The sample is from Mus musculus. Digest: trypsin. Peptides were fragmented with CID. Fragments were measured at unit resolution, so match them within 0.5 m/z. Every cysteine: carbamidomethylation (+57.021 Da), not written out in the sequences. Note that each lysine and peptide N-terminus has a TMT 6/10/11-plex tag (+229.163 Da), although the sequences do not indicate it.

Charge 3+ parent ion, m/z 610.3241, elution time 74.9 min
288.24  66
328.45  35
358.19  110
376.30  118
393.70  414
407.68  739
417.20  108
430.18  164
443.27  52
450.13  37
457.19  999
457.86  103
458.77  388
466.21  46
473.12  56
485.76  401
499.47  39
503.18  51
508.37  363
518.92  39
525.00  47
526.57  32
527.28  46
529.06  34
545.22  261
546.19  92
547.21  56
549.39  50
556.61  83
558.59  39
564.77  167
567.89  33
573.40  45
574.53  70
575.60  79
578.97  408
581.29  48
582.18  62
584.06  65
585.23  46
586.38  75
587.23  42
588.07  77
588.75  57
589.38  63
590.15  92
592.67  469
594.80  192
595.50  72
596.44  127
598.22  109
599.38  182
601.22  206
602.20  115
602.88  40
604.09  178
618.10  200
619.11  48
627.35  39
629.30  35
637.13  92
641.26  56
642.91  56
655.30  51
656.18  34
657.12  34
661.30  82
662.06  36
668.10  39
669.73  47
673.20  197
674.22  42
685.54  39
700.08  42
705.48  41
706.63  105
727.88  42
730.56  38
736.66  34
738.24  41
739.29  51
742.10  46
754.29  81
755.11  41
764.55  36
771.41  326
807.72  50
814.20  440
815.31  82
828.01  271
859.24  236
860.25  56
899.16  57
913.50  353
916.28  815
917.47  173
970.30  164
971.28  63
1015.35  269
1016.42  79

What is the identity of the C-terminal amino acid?
The residue is arginine (R).

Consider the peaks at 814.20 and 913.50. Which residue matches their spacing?
Peak-to-peak difference 99.30; matches valine (V), residue mass 99.07.

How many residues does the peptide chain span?
The peptide has 13 residues.

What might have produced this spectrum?
LDCPVVGWQQELR (confidence 0.99)

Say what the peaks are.
417.20 = y3 | 545.22 = y4 | 673.20 = y5 | 859.24 = y6 | 916.28 = y7 | 458.77 = y7++ | 1015.35 = y8 | 508.37 = y8++ | 618.10 = b3 | 814.20 = b5 | 407.68 = b5++ | 913.50 = b6 | 457.19 = b6++ | 970.30 = b7 | 485.76 = b7++ | 578.97 = b8++ | 706.63 = b10++ | 771.41 = b11++ | 828.01 = b12++ | 590.15 = a3 | 430.18 = y6++ or a2 | 546.19 = y4 iso1 | 619.11 = b3 iso1 | 674.22 = y5 iso1 | 815.31 = b5 iso1 | 860.25 = y6 iso1 | 917.47 = y7 iso1 | 971.28 = b7 iso1 | 1016.42 = y8 iso1

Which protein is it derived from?
Dehydrogenase/reductase SDR family member 13 (Dhrs13, Q5SS80), residues 183 to 195.

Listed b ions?
b3, b5, b6, b7, b8, b10, b11 and b12.

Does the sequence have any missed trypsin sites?
None.

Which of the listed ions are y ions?
y3, y4, y5, y6, y7 and y8.